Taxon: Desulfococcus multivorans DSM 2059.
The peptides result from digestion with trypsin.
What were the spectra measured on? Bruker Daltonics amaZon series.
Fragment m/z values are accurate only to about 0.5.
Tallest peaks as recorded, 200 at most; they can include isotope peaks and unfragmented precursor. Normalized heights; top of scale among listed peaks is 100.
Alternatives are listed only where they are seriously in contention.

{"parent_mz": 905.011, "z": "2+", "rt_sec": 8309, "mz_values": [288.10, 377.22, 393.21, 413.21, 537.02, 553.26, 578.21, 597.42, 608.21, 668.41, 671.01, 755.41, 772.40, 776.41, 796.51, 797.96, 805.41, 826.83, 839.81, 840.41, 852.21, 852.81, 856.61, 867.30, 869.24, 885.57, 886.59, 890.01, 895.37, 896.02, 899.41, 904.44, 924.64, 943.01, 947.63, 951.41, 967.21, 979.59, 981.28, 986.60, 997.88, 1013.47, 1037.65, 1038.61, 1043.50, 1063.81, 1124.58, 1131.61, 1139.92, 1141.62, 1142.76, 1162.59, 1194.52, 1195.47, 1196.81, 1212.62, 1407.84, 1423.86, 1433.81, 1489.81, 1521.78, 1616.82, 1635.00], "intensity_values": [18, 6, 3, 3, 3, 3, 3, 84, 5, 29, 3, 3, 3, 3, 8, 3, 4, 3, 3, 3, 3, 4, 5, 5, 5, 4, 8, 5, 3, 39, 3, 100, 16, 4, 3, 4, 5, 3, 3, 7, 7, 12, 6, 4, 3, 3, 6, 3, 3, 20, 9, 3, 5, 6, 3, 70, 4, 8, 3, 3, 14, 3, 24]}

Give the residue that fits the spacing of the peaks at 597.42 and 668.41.
Spacing 70.99 -> alanine (A), residue mass 71.04.

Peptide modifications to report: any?
Modifications to report: none.

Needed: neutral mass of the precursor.
Subtract 1.00728 from the m/z and multiply the result by 2: 1808.007 Da.

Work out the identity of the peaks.
288.10 -> y2, 597.42 -> y5, 668.41 -> y6, 796.51 -> y7, 924.64 -> y8, 1037.65 -> y9, 413.21 -> b4, 772.40 -> b7, 885.57 -> b8, 1013.47 -> b9, 1141.62 -> b10, 1212.62 -> b11, 1521.78 -> b14, 1635.00 -> b15, 1124.58 -> b10-NH3, 1194.52 -> b11-H2O, 1616.82 -> b15-H2O, 896.02 -> parent-H2O++, 1038.61 -> y9 isotope, 1142.76 -> b10 isotope

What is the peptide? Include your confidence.
  IGEIEETIQQAPLVIR (confidence 99%)